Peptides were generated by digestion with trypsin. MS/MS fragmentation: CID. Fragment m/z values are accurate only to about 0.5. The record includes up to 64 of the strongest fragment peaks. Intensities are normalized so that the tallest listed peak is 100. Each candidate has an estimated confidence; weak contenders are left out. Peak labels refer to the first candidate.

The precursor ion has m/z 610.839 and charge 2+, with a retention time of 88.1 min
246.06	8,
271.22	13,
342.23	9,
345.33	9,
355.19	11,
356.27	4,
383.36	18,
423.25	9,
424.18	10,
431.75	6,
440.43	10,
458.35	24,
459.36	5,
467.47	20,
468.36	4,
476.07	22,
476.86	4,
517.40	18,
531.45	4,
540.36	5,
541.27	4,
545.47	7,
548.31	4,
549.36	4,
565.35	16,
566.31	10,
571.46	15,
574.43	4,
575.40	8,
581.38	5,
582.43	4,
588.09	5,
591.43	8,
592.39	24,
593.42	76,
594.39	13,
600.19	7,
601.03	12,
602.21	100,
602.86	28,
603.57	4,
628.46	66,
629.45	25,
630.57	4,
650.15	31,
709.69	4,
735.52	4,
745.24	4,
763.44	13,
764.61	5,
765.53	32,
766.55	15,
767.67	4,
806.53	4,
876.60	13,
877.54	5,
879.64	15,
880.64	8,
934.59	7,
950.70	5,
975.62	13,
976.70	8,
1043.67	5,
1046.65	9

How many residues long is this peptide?
It has 11 residues.

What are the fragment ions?
mz,ion
345.33,y3
458.35,y4
571.46,y5
628.46,y6
765.53,y7
383.36,y7 2+
879.64,y8
950.70,y9
476.07,y9 2+
540.36,y10 2+
271.22,b2
342.23,b3
593.42,b5
763.44,b7
876.60,b8
975.62,b9
1046.65,b10
575.40,b5-H2O
565.35,a5
735.52,a7
440.43,y8 2+ or y4-H2O
602.21,precursor-H2O 2+
459.36,y4 13C
594.39,b5 13C
629.45,y6 13C
764.61,b7 13C
766.55,y7 13C
877.54,b8 13C
880.64,y8 13C
976.70,b9 13C

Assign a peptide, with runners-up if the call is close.
[Formyl]-LEANHGLLVAR
ID confidence: 90%
Not ruled out: none close

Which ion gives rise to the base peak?
What appears at m/z 602.21 is precursor-H2O 2+, namely the whole peptide after loss of water.